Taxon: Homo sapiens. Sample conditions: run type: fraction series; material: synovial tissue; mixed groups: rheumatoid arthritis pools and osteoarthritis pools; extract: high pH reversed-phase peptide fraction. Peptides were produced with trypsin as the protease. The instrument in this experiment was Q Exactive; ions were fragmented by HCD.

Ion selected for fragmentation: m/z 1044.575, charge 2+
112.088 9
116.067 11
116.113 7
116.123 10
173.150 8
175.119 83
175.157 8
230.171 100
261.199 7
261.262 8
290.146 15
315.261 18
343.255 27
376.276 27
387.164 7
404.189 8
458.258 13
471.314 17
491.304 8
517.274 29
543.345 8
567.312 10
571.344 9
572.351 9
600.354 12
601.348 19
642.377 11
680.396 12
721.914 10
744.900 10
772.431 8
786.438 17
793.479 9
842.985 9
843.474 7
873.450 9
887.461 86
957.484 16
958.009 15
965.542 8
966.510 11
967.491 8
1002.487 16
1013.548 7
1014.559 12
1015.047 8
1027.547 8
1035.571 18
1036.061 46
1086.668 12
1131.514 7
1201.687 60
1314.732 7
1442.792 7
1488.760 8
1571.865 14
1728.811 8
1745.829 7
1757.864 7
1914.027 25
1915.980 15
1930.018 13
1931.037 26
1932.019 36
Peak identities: y1 +R at 175.119 | y2 +D at 290.146 | y3 +N at 404.189 | y4 +L at 517.274 | y7 +LQE at 887.461 | y8 +D at 1002.487 | y10(2+) +K[TMT6plex]E at 744.900 | y12(2+) +QE at 873.450 | b1 +[TMT6plex]-L at 343.255 | b2 +Q at 471.314 | b3 +E at 600.354 | b5 +K[TMT6plex]E at 1086.668 | b6 +D at 1201.687 | b6(2+) at 601.348 | b8(2+) +LQ at 721.914 | b9 +E at 1571.865 | b9(2+) at 786.438 | b10(2+) +L at 842.985 | b12 +ND at 1914.027 | y3-NH3 at 387.164 | a1 at 315.261 | parent-H2O(2+) at 1035.571 | parent-NH3(2+) at 1036.061 | R-NH3 immonium at 112.088 | intact tag at 230.171
Candidate: [TMT6plex]-LQEK[TMT6plex]EDLQELNDR
Confidence: 0.99
Not ruled out: none
Elemental formula: C83[13C]8H152N22[15N]2O31 | Calculated mass: 2087.1264 Da | Matched intensity: 62% | Source protein: Prelamin-A/C (LMNA, P02545) | Location: 29-41 | Precursor neutral mass: 2087.135 Da | Order taken from the database: K4-E5, L7-Q8